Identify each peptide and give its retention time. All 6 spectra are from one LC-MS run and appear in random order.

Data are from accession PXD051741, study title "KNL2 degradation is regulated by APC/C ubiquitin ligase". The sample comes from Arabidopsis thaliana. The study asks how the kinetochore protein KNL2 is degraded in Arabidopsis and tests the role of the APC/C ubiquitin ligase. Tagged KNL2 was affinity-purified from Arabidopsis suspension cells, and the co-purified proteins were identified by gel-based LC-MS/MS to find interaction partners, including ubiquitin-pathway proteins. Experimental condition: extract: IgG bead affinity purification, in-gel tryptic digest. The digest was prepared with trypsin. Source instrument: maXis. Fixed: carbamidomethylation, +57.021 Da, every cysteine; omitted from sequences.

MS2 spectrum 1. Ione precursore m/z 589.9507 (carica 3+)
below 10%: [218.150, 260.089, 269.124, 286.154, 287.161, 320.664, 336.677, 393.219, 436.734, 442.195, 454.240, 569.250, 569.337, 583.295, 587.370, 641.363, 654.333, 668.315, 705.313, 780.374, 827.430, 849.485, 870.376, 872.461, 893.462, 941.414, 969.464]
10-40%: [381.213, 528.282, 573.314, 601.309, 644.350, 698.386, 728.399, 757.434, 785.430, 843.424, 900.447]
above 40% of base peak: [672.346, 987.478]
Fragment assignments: 381.213 [y3], 528.282 [y4], 569.250 [b5], 641.363 [y5], 668.315 [b6], 698.386 [y6], 827.430 [y7], 870.376 [b8], 941.414 [b9]
Interpretation: SLCHAVSDAEGIFSFK
Confidence in the match: near certain
Retention time: 49.0 min

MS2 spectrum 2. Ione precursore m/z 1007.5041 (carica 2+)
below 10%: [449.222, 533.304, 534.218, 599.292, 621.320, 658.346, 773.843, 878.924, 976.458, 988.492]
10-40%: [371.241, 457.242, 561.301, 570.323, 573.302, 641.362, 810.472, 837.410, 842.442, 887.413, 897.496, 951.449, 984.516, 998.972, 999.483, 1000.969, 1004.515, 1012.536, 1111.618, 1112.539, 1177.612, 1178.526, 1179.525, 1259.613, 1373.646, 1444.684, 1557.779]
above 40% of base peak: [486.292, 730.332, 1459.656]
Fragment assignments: 371.241 [y3], 457.242 [b5], 570.323 [b6], 573.302 [y5], 641.362 [b7], 837.410 [y7], 878.924 [y15(2+)], 1012.536 [b10-H2O], 1112.539 [y9], 1177.612 [b11], 1259.613 [y10], 1373.646 [y11], 1444.684 [y12], 1557.779 [y13]
Interpretation: GLSAQLANFQFTYSDPVR
Confidence in the match: near certain
Retention time: 58.5 min

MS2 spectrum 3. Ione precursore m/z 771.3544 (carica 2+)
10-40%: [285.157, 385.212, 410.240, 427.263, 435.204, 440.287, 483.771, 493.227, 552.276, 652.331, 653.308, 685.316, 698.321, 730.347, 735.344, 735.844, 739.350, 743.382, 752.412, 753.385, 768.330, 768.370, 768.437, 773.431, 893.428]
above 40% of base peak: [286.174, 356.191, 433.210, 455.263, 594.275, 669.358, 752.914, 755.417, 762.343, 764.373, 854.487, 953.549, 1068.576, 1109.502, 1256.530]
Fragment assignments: 286.174 [b3], 433.210 [b4], 493.227 [y5], 594.275 [y6], 685.316 [y13(2+)], 762.343 [p-H2O(2+)], 764.373 [y8], 893.428 [y9], 1109.502 [y11], 1256.530 [y12]
Interpretation: TAIM(+15.99)SEEAVTGSSDK
Confidence in the match: near certain
Retention time: 23.9 min

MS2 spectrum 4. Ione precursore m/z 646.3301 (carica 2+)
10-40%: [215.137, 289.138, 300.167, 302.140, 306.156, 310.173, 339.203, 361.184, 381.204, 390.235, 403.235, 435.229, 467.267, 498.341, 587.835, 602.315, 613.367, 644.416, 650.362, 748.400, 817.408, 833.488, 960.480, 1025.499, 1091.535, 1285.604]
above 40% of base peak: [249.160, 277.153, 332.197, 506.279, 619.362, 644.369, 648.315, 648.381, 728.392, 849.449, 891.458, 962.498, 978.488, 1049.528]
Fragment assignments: 215.137 [a2], 289.138 [y2-NH3], 306.156 [y2], 506.279 [y4], 619.362 [y5], 748.400 [y6], 849.449 [y7], 960.480 [y8-H2O], 978.488 [y8], 1049.528 [y9]
Interpretation: EIAETEISLMR
Confidence in the match: near certain
Retention time: 45.0 min

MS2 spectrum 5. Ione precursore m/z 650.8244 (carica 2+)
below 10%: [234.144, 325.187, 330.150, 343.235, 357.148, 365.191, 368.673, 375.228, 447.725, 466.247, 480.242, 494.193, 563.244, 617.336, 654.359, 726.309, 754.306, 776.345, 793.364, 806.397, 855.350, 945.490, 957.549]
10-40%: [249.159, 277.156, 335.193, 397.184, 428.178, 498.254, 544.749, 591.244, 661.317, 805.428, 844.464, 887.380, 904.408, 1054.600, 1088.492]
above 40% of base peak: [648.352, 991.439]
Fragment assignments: 234.144 [y2], 335.193 [y3], 428.178 [internal-PSQD], 480.242 [y4-H2O], 498.254 [y4], 544.749 [y9(2+)], 591.244 [internal-PSQDY], 661.317 [y5], 754.306 [internal-PSQDYY], 776.345 [y6], 887.380 [y7-NH3], 904.408 [y7], 991.439 [y8], 1088.492 [y9]
Interpretation: VLPSQDYYTSK
Confidence in the match: near certain
Another precursor seems to contribute: HSVTSSHGVPLGGIGAGSIGR (3+), giving 617.336 [y7], 793.364 [b8], 844.464 [y10], 957.549 [y11], 1054.600 [y12]
Retention time: 29.3 min

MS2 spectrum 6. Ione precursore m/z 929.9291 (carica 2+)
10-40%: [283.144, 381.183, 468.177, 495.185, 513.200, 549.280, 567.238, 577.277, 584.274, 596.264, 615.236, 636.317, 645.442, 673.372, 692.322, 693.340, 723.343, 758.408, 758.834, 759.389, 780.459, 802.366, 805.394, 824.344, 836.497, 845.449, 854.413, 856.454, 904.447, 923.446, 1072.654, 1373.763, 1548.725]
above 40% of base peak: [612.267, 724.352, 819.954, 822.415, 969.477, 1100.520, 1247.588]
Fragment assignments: 283.144 [a2], 495.185 [b4-H2O], 513.200 [b4], 549.280 [y5], 584.274 [a5], 612.267 [b5], 636.317 [y6], 723.343 [y7], 805.394 [y8-NH3], 822.415 [y8], 969.477 [y9], 1100.520 [y10], 1247.588 [y11], 1548.725 [y14]
Interpretation: YFSDVFMFVSSAMATR
Confidence in the match: near certain
Retention time: 77.2 min